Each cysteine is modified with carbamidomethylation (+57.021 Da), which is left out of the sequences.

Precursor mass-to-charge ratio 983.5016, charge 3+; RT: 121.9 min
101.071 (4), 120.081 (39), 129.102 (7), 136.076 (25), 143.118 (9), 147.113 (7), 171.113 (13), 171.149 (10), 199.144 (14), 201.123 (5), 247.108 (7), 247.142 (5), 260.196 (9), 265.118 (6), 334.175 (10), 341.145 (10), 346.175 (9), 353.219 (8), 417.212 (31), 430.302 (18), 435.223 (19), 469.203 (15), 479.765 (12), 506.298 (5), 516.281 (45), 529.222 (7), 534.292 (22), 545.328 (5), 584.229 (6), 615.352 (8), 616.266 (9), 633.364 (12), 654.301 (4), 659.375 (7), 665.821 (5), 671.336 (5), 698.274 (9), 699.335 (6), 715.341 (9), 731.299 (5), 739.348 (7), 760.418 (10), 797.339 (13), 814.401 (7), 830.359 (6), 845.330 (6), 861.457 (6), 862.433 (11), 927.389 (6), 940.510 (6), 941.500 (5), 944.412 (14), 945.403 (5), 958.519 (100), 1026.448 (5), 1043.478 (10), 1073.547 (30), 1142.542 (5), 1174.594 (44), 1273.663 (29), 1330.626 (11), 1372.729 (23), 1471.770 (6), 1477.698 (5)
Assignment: AVYTVVNDPDQQFVVVTDPTTNDGILK
Confidence: very strong, 99%
Modified residues: none
Formula: C131H206N32O45
Monoisotopic mass: 2947.4815 Da
Error: +0.5 ppm
Neutral mass: 2947.483 Da
Stretches of unproven order: A1-V2, N7-D8, P9-Q12, P19-T20, G24-I25
Ions assigned: 101.071 = immonium Q; 120.081 = immonium F; 129.102 = y1-H2O; 136.076 = immonium Y; 143.118 = a2; 147.113 = y1; 171.113 = b2; 171.149 = internal VV-CO; 199.144 = internal VV; 201.123 = internal TV; 247.108 = internal YT-H2O; 247.142 = internal FV; 260.196 = y2; 265.118 = internal YT; 334.175 = b3; 341.145 = internal PDQ; 417.212 = b4-H2O; 430.302 = y4; 435.223 = b4; 469.203 = internal PDQQ; 479.765 = y9++; 506.298 = a5; 516.281 = b5-H2O; 529.222 = internal PTTND; 534.292 = b5; 545.328 = y5; 615.352 = b6-H2O; 633.364 = b6; 659.375 = y6; 715.341 = internal PDQQFV; 760.418 = y7; 862.433 = b8; 940.510 = y9-H2O; 941.500 = y9-NH3; 958.519 = y9; 1073.547 = y10; 1174.594 = y11; 1273.663 = y12; 1330.626 = b12; 1372.729 = y13; 1477.698 = b13

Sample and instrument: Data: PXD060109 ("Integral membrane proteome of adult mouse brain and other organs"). The sample was taken from Mus musculus. Sample conditions: genotype: wild type; material: intestine; extract: integral membrane fraction (carbonate-extracted); time: adult. Protein digestion was performed with trypsin.